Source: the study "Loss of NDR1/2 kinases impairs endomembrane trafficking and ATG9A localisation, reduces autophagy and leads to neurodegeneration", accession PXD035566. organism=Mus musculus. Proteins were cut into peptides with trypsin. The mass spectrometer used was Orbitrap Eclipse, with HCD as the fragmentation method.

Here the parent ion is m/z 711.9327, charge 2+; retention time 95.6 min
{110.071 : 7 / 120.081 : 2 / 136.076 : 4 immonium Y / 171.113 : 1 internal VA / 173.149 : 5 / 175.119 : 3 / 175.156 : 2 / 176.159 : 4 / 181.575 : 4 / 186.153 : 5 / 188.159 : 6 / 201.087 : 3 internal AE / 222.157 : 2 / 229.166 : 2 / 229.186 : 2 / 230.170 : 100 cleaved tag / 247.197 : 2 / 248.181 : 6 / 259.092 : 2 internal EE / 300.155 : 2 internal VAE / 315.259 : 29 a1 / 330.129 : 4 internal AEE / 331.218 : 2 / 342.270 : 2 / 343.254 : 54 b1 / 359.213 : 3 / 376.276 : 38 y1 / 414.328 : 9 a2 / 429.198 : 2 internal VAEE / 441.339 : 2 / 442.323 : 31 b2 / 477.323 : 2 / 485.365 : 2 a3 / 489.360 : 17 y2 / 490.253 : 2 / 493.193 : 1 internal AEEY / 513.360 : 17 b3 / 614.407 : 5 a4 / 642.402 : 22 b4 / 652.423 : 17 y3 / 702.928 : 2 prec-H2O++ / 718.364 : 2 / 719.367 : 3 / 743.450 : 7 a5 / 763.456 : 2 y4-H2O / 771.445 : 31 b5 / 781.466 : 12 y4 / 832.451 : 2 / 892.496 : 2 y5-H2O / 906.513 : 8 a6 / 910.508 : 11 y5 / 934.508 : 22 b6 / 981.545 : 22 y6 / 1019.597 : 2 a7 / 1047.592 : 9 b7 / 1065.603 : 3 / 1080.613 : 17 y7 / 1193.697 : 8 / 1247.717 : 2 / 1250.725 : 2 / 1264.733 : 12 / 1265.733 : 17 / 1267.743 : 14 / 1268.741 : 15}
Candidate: (tmt)-LVAEEYLK(tmt) 0.99
PTMs: a TMT 6/10/11-plex tag on the N-terminus and a TMT 6/10/11-plex tag on K8; Molecular formula: C61[13C]8H113N11[15N]2O18; Theoretical neutral mass: 1421.8536 Da; Intensity explained: 78%; Bond coverage: 7 of 7; Protein's organism: Mus musculus; Observed mass: 1421.851 Da; Order not shown by the fragments: none